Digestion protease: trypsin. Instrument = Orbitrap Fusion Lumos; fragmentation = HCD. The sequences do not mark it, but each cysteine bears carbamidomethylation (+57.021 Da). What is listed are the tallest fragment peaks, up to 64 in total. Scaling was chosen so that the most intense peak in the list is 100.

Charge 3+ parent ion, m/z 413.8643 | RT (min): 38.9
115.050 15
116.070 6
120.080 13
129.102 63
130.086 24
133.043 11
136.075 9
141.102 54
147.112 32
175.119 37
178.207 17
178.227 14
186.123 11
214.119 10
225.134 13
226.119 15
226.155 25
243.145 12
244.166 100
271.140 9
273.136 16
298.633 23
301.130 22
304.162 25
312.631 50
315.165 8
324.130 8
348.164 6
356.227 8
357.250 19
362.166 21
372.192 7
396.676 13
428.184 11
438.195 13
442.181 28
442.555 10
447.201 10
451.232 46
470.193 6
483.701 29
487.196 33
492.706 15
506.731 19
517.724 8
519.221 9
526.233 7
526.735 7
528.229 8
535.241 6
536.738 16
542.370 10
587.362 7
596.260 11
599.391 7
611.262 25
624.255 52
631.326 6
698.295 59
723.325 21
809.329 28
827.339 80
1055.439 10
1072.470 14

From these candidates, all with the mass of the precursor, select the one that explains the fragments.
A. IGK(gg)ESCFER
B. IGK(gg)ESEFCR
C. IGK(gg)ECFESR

A. b and y ions that find a matching peak: 9 for A, 6 for B and 4 for C.

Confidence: 99%
Peaks accounted for: 175.119 y1 +R, 304.162 y2 +E, 451.232 y3 +F, 226.119 y3++, 611.262 y4 +C, 698.295 y5 +S, 827.339 y6 +E, 535.241 y7++ +K(gg), 315.165 b5++, 809.329 y6-H2O, 526.233 y7-H2O++, 526.735 y7-NH3++, 120.080 imm. F, 133.043 imm. C(cam)